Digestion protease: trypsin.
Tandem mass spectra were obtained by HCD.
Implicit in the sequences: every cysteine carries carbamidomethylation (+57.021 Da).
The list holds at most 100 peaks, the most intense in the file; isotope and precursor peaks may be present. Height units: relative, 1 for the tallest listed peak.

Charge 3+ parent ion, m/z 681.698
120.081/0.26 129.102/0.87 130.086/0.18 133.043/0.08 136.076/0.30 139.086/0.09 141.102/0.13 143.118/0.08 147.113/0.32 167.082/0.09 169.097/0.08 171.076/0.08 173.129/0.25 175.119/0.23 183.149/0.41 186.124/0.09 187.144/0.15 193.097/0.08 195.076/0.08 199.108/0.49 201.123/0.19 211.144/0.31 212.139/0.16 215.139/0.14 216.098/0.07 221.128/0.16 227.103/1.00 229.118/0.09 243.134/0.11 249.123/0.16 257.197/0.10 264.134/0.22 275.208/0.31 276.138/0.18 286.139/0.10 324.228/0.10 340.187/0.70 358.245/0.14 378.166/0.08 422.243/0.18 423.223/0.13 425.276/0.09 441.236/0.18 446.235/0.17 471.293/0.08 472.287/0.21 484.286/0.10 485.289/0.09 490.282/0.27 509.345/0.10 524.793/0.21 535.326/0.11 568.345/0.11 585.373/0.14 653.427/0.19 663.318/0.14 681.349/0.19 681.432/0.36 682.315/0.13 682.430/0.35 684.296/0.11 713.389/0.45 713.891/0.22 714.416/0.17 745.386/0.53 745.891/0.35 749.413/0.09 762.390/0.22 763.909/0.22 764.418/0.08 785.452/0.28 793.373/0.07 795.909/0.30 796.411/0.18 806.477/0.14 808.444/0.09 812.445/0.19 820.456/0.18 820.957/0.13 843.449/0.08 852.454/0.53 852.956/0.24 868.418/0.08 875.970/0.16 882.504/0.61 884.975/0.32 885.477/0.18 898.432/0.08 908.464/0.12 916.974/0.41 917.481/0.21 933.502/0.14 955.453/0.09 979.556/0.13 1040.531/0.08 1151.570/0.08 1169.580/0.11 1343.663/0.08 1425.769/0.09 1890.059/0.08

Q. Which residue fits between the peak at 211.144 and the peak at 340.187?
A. Measured gap 129.043 versus residue mass 129.043: a match to glutamate (E).

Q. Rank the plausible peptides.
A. LPELTPAERDDLASIM[Oxidation]KK
Reliability: confident

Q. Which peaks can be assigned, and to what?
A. 129.10: y1-H2O | 130.09: y1-NH3 | 147.11: y1 | 183.15: a2 | 211.14: b2 | 257.20: y2-H2O | 275.21: y2 | 340.19: b3 | 358.25: y3-CH4SO | 422.24: y3 | 441.24: internal PELT | 535.33: y4 | 684.30: internal PAERDD | 713.39: y13-CH4SO^2 | 713.89: y13-CH4SO^2 isotope | 745.39: y13^2 | 745.89: y13^2 isotope | 763.91: y14-CH4SO^2 | 764.42: y14-CH4SO^2 isotope | 795.91: y14^2 | 796.41: y14^2 isotope | 806.48: y7 | 820.46: y15-CH4SO^2 | 820.96: y15-CH4SO^2 isotope | 843.45: y15-H2O^2 | 852.45: y15^2 | 852.96: y15^2 isotope | 884.98: y16-CH4SO^2 | 885.48: y16-CH4SO^2 isotope | 908.46: y16-NH3^2 | 916.97: y16^2 | 917.48: y16^2 isotope | 1425.77: y13-CH4SO

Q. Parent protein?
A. Galactose-1-phosphate uridylyltransferase (GALT, P07902), residues 264 to 281.